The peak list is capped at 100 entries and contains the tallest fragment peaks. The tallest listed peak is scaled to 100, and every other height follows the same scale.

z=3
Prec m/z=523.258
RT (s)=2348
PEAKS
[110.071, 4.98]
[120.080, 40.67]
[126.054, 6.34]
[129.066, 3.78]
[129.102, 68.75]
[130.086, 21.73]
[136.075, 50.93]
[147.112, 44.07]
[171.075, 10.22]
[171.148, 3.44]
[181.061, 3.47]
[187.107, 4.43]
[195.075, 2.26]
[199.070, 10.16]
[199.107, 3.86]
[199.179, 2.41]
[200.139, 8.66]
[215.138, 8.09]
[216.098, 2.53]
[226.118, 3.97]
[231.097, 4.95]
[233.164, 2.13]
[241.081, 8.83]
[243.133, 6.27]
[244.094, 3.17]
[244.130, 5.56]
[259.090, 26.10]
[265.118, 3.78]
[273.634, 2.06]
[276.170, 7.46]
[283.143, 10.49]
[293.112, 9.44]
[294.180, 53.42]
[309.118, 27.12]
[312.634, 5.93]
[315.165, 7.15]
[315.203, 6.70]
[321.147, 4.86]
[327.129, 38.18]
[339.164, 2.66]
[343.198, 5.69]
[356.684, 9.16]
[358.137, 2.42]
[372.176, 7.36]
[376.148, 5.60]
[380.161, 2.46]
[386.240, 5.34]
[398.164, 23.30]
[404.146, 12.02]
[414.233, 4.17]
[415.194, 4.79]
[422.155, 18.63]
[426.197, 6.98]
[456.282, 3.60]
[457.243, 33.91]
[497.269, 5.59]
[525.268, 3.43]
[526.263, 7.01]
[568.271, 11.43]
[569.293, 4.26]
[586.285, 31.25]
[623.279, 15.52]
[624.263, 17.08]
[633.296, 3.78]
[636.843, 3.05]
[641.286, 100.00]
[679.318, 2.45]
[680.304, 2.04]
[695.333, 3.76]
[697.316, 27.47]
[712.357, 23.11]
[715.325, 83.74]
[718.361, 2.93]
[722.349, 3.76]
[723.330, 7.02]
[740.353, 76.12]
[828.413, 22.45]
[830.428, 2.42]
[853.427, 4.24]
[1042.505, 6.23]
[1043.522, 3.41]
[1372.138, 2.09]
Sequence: (-18.01)-ESQAKDVIEEYFK
How sure: 0.75
Alternative assignments: nothing close
Peak labels:
imm F	120.080
y1-18	129.102
y1-17	130.086
imm Y	136.075
y1	147.112
a2	171.075
b2-18	181.061
b2	199.070
internal AK	200.139
internal IE-28	215.138
internal SQ	216.098
internal EE-28	231.097
internal EE-18	241.081
internal IE	243.133
internal KD	244.130
internal EE	259.090
internal EY-28	265.118
y2-18	276.170
internal EY	293.112
y2	294.180
b3-18	309.118
b6-17^2	312.634
internal AKD	315.165
b6^2	321.147
b3	327.129
internal KDV	343.198
internal IEE	372.176
b4	398.164
internal EEY-18	404.146
internal AKDV	414.233
internal EEY	422.155
internal KDVI	456.282
y3	457.243
b5	526.263
y4-18	568.271
y4	586.285
b6-18	623.279
b6-17	624.263
b6	641.286
y5-18	697.316
a7	712.357
y5	715.325
b7-18	722.349
b7-17	723.330
b7	740.353
y6	828.413
y8	1042.505

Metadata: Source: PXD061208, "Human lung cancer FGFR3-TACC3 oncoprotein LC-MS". Sample organism: Homo sapiens. Digest: trypsin. MS/MS on Orbitrap Exploris 480, fragmentation by HCD.